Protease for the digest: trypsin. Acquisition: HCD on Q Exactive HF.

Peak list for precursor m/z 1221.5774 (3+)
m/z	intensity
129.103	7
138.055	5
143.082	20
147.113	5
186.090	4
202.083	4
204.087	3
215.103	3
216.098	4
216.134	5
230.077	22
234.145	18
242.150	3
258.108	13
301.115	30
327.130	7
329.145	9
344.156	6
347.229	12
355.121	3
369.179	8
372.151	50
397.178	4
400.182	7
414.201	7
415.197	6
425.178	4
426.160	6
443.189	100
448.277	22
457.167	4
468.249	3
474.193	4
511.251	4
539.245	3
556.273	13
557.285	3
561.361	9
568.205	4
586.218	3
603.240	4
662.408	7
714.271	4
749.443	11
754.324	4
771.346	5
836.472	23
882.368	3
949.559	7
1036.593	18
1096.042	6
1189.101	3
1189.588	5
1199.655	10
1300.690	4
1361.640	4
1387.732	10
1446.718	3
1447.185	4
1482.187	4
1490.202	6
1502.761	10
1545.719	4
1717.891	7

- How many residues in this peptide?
  Number of residues: 34.

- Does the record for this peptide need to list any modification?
  Yes, this peptide has carbamylation on the N-terminus.

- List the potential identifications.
  [Carbamyl]-VDNALQSGNSQESVTEQDSKDSTYSLSSTLTLSK, very likely, 85%; or something else, long shot, 15%

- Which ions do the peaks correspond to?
  y1+ at 147.11, y2+ at 234.15, y3+ at 347.23, y4+ at 448.28, y5+ at 561.36, y6+ at 662.41, y7+ at 749.44, y8+ at 836.47, y9+ at 949.56, y10+ at 1036.59, y11+ at 1199.66, y12+ at 1300.69, y13+ at 1387.73, y14+ at 1502.76, y16+ at 1717.89, y20++ at 1096.04, y28++ at 1490.20, b1+ at 143.08, b2+ at 258.11, b3+ at 372.15, b4+ at 443.19, b5+ at 556.27, y1-H2O+ at 129.10, y2-H2O+ at 216.13, y29-NH3++ at 1545.72, b4-H2O+ at 425.18, b4-NH3+ at 426.16, b5-NH3+ at 539.25, a3+ at 344.16, a4+ at 415.20, internal NA at 186.09, internal NS at 202.08, internal QS at 216.10, internal DN at 230.08, internal LQ at 242.15, internal DNA at 301.12, internal DNAL at 414.20

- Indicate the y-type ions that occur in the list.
  y1, y2, y3, y4, y5, y6, y7, y8, y9, y10, y11, y12, y13, y14, y16, y20 and y28.

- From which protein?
  Immunoglobulin kappa constant (IGKC, P01834), residues 43 to 76; it is shared, with other genes numbering 1.

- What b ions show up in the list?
  b1, b2, b3, b4 and b5.